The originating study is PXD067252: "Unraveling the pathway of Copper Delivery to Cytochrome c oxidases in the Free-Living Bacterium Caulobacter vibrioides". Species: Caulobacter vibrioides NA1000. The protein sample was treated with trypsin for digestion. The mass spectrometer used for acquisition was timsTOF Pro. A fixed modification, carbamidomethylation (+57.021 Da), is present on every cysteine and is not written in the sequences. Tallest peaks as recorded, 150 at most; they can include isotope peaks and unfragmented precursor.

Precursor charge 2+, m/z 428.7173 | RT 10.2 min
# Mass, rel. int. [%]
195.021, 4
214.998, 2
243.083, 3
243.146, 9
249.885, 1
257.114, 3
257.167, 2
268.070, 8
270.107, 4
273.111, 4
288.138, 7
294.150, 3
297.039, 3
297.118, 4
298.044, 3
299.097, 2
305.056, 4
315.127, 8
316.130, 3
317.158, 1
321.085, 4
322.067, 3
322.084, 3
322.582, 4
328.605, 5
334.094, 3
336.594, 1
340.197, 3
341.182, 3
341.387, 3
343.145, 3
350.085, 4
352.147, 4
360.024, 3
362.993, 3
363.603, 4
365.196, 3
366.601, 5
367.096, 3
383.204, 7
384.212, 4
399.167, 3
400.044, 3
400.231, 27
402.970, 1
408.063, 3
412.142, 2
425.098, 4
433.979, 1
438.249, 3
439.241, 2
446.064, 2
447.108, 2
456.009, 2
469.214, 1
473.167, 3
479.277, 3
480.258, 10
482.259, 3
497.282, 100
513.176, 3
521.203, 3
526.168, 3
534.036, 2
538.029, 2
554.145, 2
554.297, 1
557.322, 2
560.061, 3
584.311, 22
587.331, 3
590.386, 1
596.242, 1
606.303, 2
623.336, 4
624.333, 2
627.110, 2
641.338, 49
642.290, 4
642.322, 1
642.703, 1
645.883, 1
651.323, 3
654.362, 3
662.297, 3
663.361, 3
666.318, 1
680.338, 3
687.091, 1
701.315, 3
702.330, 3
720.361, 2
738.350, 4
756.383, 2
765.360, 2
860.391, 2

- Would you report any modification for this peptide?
  Nope.

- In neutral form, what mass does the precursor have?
  Neutral mass: 855.420 Da; formula: (m/z − 1.00728) × 2.

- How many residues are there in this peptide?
  Peptide length = 9 residues.

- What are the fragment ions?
  383.204 (y4-NH3) | 400.231 (y4) | 480.258 (y5-NH3) | 497.282 (y5) | 584.311 (y6) | 623.336 (y7-H2O) | 641.338 (y7) | 738.350 (y8-NH3)

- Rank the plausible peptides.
  TNGSPPAGR, probability 0.99